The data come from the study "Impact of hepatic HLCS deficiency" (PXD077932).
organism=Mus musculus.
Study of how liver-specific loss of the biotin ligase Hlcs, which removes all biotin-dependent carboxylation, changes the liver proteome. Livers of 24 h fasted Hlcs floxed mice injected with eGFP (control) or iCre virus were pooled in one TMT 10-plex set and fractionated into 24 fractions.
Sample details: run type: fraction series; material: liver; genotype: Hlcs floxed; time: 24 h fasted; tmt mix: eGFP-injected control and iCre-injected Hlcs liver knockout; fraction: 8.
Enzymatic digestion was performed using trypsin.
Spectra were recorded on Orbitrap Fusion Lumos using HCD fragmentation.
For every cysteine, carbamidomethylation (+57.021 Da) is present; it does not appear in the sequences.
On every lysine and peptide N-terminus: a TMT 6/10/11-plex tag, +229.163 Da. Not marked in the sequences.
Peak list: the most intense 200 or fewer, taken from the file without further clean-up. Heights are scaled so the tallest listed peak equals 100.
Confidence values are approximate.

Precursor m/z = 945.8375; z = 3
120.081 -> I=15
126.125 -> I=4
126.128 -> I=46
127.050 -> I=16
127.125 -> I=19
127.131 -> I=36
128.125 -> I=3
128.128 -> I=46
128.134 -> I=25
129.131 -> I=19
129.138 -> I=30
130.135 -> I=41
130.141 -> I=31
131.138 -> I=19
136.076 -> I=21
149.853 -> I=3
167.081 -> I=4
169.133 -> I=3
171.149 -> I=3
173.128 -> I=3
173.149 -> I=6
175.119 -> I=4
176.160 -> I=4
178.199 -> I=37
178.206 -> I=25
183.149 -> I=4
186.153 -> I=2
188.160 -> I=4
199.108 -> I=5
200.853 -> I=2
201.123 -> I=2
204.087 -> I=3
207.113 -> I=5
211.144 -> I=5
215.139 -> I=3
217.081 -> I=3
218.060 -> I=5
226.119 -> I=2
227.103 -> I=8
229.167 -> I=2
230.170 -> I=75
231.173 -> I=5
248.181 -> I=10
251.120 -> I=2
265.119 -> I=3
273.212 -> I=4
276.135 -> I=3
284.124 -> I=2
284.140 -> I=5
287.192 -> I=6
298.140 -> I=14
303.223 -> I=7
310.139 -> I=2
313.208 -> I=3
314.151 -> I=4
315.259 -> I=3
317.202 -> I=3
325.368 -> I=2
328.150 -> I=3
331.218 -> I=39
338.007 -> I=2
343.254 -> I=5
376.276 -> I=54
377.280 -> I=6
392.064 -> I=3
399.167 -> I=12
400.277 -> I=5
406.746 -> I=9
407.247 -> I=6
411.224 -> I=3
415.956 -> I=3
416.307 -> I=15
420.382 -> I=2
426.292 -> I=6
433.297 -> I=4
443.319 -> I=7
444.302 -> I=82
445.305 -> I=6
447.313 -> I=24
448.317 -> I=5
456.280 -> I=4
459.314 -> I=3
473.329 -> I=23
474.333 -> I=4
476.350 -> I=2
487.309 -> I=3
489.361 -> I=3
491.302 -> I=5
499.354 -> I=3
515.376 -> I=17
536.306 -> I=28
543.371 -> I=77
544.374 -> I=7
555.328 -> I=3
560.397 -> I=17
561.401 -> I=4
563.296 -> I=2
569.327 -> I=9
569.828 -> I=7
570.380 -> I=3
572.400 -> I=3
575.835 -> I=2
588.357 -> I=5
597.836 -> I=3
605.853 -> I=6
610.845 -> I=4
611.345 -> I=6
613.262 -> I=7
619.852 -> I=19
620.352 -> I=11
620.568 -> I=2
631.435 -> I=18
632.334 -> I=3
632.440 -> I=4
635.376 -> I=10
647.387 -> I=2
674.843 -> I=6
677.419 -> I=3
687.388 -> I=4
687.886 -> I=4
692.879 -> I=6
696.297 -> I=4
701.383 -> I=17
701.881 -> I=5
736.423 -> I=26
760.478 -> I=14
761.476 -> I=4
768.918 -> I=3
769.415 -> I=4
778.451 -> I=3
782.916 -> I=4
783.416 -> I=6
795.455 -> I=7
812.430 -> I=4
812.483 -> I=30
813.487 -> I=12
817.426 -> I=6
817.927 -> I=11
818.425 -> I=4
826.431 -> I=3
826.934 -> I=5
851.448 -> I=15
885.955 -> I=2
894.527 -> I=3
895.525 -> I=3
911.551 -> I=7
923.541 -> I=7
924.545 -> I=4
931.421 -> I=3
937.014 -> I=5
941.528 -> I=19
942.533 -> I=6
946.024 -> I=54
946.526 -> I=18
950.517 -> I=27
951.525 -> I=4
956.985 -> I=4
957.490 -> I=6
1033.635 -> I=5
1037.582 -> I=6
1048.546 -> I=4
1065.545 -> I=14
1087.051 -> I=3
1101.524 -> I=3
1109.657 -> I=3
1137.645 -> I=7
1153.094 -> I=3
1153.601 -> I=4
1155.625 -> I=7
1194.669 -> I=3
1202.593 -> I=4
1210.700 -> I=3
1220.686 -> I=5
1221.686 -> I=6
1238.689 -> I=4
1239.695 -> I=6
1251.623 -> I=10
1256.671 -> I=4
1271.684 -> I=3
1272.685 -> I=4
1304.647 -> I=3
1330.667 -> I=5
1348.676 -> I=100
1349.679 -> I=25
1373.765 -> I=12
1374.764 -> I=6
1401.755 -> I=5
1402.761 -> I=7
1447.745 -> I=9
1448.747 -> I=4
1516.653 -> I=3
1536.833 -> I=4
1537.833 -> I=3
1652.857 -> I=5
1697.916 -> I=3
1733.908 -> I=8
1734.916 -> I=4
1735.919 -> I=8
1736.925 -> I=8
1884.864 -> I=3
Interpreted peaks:
y1 +K	376.276
y2 +A	447.313
y3 +L	560.397
y4 +A	631.435
y5 +E	760.478
y6 +Y	923.541
y7 +N	1037.582
y9 +SF	1271.684
b1 +L	343.254
b2 +R	499.354
b5 +PTD	812.483
b5 2+	406.746
b6 +V	911.551
b6 2+	456.280
b8 +PE	1137.645
b8 2+	569.327
b9 +T	1238.689
b9 2+	619.852
b10 +Y	1401.755
b10 2+	701.383
b11 2+ +Y	782.916
b12 2+ +S	826.431
b14 2+ +FN	956.985
y3-NH3	543.371
b5-NH3	795.455
b6-NH3	894.527
b9-H2O	1220.686
b9-H2O 2+	610.845
b12-H2O 2+	817.426
a1	315.259
a8	1109.657
a9	1210.700
a10	1373.765
int(PET-H2O)	310.139
int(PET)	328.150
immonium F	120.081
immonium Y	136.076
cleaved tag	230.170
reporter ion	126.125
reporter ion	126.128
reporter ion	127.125
reporter ion	127.131
reporter ion	128.125
reporter ion	128.128
reporter ion	128.134
reporter ion	129.131
reporter ion	129.138
reporter ion	130.135
reporter ion	130.141
reporter ion	131.138
cleaved tag iso1	231.173
y1 iso1	377.280
b5 2+ iso1	407.247
y2 iso1	448.317
y3-NH3 iso1	544.374
y3 iso1	561.401
b8 2+ iso1	569.828
b9-H2O 2+ iso1	611.345
b9 2+ iso1	620.352
y4 iso1	632.440
b10 2+ iso1	701.881
y5 iso1	761.476
b11 2+ iso1	783.416
b5 iso1	813.487
b12-H2O 2+ iso1	817.927
b12-H2O 2+ iso2	818.425
b12 2+ iso1	826.934
b6-NH3 iso1	895.525
y6 iso1	924.545
b14 2+ iso1	957.490
b9-H2O iso1	1221.686
b9 iso1	1239.695
y9 iso1	1272.685
a10 iso1	1374.764
b10 iso1	1402.761
Top candidate: LRPTDVPETYYSFNYEALAK
Assignment confidence: near certain
Modified residues: only the fixed ones
Matched intensity: 49%
Bond coverage: 16 of 19
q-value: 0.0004